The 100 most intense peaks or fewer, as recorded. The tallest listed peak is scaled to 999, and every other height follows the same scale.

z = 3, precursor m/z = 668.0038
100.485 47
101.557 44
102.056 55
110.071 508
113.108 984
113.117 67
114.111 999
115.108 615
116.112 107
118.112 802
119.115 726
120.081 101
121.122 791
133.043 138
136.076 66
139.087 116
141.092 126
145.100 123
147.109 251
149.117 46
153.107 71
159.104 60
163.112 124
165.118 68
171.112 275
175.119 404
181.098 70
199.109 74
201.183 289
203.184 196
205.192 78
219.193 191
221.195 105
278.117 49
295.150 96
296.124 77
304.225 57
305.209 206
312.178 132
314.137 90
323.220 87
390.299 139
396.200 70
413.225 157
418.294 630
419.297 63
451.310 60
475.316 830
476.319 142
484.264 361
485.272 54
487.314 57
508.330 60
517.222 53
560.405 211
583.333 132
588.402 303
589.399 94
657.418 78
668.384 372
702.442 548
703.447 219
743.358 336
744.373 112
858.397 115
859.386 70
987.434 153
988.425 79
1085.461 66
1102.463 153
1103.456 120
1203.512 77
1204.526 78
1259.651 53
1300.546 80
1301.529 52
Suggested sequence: [iTRAQ8plex]-LGLNPTDEDC[Carbamidomethyl]VATHR (99%)
Chemical formula: C76[13C]7H136N25[15N]O29S | Theoretical neutral mass: 2000.9892 Da | Cleavages seen: 14 of 14 | Stretches of unproven order: none
Fragment assignments: Imm-E 102.06, Imm-H 110.07, reporter 113.11, reporter 113.12, reporter 114.11, reporter 115.11, reporter 116.11, reporter 118.11, reporter 119.12, reporter 121.12, Imm-C(cam) 133.04, internal-GL 171.11, y1 175.12, internal-PT-H2O 181.10, internal-PT 199.11, y2-NH3 295.15, internal-PTD-H2O 296.12, y2 312.18, internal-PTD 314.14, a1 390.30, y3-NH3 396.20, y3 413.23, b1 418.29, b1 M+1 419.30, b2 475.32, b2 M+1 476.32, y4 484.26, y4 M+1 485.27, a3 560.41, y5 583.33, b3 588.40, b4 702.44, b4 M+1 703.45, y6 743.36, y7 858.40, y8 987.43, y9 1102.46, y10 1203.51, b9 1259.65, y11 1300.55

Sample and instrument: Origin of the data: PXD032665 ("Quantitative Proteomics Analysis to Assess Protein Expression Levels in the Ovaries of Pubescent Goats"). Sample species: Capra hircus. Sample details: strain: Anhui white goat; material: ovary; itraq mix: prepubertal and pubertal ovaries. Proteins were cut into peptides with trypsin. Data acquired on Q Exactive HF.